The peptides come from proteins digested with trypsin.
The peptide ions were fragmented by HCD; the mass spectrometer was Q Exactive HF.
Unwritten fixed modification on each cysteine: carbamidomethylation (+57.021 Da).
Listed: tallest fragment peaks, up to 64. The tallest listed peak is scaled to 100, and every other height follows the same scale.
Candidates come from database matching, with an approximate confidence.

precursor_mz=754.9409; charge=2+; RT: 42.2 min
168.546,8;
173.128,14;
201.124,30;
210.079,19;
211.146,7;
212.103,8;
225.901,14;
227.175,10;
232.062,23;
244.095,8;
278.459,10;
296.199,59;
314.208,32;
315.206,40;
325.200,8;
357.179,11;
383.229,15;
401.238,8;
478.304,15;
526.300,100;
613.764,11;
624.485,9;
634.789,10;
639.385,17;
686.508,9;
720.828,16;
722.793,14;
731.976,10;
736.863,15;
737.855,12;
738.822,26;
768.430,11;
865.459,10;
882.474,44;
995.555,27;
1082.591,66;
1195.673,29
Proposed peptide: LSILSINEIPNPAK (0.99)
Monoisotopic mass: 1507.8610 Da; Matched intensity: 67%; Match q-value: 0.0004; Neutral mass: 1507.867 Da; Order not fixed by the main ion series: L1-S2, P10-N11, P12-K14
Peak identities:
- 315.206: y3
- 526.300: y5
- 639.385: y6
- 768.430: y7
- 882.474: y8
- 995.555: y9
- 1082.591: y10
- 1195.673: y11
- 201.124: b2
- 314.208: b3
- 296.199: b3-H2O
- 173.128: a2
- 211.146: int IP
- 212.103: int PN
- 227.175: int IL
- 244.095: int NE
- 357.179: int INE
- 401.238: int SILS